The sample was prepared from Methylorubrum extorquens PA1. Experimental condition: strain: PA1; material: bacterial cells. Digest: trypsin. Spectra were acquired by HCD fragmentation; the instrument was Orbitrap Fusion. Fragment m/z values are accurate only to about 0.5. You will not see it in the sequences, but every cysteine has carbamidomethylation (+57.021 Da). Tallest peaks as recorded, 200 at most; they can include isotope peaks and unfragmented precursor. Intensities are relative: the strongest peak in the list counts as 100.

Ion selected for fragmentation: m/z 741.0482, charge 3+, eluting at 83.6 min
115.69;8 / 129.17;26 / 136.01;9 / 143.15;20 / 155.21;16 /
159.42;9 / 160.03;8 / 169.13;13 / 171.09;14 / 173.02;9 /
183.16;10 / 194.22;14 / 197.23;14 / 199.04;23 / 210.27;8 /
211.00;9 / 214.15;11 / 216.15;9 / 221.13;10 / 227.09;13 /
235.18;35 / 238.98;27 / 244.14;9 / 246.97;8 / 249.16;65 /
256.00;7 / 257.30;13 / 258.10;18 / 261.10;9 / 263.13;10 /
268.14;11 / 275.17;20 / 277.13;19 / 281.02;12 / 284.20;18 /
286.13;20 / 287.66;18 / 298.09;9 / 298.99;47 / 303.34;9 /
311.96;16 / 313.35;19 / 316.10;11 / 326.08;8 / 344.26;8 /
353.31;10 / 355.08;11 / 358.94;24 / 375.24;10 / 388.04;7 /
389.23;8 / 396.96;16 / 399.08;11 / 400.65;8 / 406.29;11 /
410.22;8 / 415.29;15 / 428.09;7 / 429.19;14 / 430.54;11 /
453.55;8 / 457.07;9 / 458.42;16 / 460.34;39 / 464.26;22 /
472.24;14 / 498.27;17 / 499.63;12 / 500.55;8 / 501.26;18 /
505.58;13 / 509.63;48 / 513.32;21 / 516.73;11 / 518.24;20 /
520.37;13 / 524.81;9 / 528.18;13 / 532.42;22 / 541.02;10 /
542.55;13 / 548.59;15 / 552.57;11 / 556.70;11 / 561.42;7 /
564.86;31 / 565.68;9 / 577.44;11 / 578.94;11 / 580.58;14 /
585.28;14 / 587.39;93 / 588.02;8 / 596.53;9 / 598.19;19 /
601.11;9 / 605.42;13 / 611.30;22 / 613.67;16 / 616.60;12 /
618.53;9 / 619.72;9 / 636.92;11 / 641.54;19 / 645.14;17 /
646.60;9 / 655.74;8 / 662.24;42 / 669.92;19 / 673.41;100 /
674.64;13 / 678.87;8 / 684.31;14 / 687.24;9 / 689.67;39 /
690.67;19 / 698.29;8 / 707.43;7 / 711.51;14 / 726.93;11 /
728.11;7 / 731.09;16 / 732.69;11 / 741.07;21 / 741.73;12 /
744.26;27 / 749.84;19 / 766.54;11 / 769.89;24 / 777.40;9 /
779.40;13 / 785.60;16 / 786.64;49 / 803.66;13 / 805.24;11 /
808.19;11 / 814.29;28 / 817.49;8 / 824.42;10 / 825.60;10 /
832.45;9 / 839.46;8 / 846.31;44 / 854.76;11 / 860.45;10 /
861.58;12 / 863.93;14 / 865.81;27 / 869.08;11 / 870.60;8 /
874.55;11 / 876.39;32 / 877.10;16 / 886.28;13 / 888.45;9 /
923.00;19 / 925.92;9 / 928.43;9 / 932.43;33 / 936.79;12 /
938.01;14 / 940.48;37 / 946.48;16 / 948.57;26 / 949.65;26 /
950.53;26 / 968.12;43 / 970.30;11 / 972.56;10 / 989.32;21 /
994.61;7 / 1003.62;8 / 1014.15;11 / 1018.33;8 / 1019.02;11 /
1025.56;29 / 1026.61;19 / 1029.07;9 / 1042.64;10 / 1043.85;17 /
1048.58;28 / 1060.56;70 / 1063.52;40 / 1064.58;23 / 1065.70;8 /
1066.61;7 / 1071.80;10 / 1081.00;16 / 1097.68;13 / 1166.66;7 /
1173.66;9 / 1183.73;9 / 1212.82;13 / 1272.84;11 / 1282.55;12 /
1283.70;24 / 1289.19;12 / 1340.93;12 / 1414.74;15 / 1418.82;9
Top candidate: [Carbamyl]-SANCLKNDNIVYIGDLIQK [0.65]; else SANCLK[Carbamyl]NDNIVYIGDLIQK [0.05]; else other [0.30]
Too few site-determining ions to place the modification firmly.
Neutral mass: 2220.123 Da
Fragment annotation (best match): 275.17 [y2]; 501.26 [y4]; 673.41 [y6]; 786.64 [y7]; 949.65 [y8]; 1048.58 [y9]; 524.81 [y9^2]; 316.10 [b3]; 946.48 [b8]; 1060.56 [b9]; 1173.66 [b10]; 587.39 [b10^2]; 636.92 [b11^2]; 803.66 [b14^2]; 561.42 [a5]; 136.01 [Imm-Y]